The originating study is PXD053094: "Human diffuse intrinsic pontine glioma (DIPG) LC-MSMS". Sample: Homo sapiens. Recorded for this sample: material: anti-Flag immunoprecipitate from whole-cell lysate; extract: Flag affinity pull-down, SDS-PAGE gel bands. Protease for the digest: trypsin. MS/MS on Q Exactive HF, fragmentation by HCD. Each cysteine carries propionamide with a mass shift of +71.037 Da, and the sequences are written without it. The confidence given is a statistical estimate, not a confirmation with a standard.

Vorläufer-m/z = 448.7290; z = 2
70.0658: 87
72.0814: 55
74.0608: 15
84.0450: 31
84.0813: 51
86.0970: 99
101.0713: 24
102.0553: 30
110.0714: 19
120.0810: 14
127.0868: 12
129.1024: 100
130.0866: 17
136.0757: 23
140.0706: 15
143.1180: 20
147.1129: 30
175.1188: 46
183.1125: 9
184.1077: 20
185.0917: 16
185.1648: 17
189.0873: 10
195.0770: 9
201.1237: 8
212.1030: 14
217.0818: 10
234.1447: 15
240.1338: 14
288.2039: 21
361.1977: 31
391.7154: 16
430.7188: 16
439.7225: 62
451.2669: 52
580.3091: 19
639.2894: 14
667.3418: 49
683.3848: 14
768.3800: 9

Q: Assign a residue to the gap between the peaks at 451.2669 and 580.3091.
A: Gap of 129.0422 observed, consistent with residue mass 129.0426 for glutamate (E).

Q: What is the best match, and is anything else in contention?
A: QTSEYLR (99%)

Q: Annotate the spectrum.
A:
m/z 175.1188: y1
m/z 288.2039: y2
m/z 451.2669: y3
m/z 580.3091: y4
m/z 667.3418: y5
m/z 212.1030: b2-18
m/z 101.0713: a1
m/z 439.7225: prec-18^2+
m/z 74.0608: immonium T
m/z 84.0450: immonium E-18
m/z 86.0970: immonium L/I
m/z 102.0553: immonium E
m/z 136.0757: immonium Y

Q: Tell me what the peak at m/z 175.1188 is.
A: The peak at m/z 175.1188 belongs to y1, i.e. the last residue (R), charge 1+.

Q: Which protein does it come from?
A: Thioredoxin-interacting protein (TXNIP, Q9H3M7), residues 65 to 71.

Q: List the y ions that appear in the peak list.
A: y1, y2, y3, y4 and y5.